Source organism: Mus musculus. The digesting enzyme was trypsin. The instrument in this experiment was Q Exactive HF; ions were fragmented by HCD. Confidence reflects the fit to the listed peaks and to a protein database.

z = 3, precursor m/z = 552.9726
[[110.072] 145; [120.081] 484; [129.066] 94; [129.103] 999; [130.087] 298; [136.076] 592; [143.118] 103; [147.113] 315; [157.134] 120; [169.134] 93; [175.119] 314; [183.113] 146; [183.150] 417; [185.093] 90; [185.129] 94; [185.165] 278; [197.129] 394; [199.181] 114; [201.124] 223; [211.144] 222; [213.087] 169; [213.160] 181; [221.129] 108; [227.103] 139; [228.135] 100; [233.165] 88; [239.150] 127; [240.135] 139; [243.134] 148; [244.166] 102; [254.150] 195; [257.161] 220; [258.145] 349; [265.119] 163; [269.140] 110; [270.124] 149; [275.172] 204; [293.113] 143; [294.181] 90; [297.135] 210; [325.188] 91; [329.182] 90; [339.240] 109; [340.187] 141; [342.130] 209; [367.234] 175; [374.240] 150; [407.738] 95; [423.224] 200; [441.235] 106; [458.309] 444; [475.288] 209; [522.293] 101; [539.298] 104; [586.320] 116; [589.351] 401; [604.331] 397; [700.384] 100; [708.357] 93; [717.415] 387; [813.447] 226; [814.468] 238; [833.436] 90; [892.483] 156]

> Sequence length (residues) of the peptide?
The peptide has 14 residues.

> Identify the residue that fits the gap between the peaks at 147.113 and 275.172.
Observed 128.059, residue mass 128.059, matched to glutamine (Q).

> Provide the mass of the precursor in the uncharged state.
The expression (m/z − 1.00728) × 3 evaluates to 1655.896 Da.

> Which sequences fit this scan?
QWKIEGTPLETVQK (99%)

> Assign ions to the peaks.
y1-H2O 129.103, y1-NH3 130.087, y1 147.113, y2-H2O 257.161, y2-NH3 258.145, y2 275.172, b2-H2O 297.135, internal TVQ 329.182, internal PLE 340.187, y3 374.240, y7 2+ 407.738, internal TPLE 441.235, y4 475.288, b4-NH3 539.298, y5-H2O 586.320, y5 604.331, y6-NH3 700.384, y6 717.415, y7 814.468

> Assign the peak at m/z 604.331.
For m/z 604.331, the assignment is y5: the last 5 residues (ETVQK), charge 1+.

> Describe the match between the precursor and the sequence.
With a calculated m/z of 552.9700, the error comes to +4.6 ppm.

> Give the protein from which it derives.
NADH dehydrogenase [ubiquinone] 1 beta subcomplex subunit 3 (Ndufb3, Q9CQZ6), residues 27 to 40.